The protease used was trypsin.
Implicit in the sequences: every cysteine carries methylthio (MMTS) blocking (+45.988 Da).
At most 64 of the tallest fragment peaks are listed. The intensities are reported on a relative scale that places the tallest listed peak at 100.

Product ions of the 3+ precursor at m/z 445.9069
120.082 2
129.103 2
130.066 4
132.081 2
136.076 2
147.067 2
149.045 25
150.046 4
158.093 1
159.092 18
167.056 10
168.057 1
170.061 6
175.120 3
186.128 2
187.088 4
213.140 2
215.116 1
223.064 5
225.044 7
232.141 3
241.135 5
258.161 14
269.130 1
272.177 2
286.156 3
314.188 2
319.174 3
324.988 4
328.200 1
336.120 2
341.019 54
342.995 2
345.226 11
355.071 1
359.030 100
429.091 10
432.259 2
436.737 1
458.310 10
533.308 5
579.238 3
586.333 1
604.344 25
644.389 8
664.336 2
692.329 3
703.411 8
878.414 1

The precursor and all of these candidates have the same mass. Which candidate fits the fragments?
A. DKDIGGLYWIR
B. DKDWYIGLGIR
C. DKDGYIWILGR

C (DKDGYIWILGR). Series b and y, matched ions: 2 for A, 4 for B and 8 for C.

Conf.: very high
Assignments:
m/z 175.12: y1+ +R
m/z 232.14: y2+ +G
m/z 345.23: y3+ +L
m/z 458.31: y4+ +I
m/z 644.39: y5+ +W
m/z 579.24: b5+
m/z 692.33: b6+ +I
m/z 878.41: b7+ +W
m/z 158.09: y1-NH3+
m/z 215.12: y2-NH3+
m/z 328.20: y3-NH3+
m/z 314.19: y5-NH3++
m/z 664.34: a6+
m/z 136.08: Imm-Y
m/z 159.09: Imm-W